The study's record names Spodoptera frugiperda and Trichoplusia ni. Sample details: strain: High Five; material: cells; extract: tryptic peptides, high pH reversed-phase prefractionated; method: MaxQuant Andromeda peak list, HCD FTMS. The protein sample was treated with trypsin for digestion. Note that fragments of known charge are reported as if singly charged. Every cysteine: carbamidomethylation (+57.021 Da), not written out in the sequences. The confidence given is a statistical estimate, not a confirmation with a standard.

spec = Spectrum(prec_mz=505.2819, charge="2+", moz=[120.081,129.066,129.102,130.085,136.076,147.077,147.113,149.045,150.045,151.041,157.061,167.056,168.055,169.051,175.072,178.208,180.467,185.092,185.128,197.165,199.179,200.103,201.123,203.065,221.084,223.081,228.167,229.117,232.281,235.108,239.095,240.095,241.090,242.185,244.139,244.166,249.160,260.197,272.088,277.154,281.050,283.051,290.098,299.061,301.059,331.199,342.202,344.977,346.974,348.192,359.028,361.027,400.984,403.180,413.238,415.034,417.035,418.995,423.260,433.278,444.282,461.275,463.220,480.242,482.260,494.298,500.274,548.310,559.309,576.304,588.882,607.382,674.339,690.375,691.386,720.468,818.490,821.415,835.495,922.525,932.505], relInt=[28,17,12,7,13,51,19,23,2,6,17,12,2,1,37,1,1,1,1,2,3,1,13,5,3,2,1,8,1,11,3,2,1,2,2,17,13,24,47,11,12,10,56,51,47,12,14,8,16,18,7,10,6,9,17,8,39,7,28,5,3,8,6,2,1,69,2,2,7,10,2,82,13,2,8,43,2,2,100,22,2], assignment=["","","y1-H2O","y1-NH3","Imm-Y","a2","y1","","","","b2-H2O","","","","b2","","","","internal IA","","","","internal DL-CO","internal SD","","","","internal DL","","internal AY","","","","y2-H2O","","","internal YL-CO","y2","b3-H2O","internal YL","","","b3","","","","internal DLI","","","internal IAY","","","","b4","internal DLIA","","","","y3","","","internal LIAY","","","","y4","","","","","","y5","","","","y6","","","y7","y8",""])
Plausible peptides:
* SSDLIAYLK (near certain)
Theoretical neutral mass: 1008.5492 Da; Matched intensity: 64%; Backbone bonds with an ion: 8 of 8; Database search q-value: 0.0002; Precursor neutral mass: 1008.549 Da; Order not fixed by the main ion series: none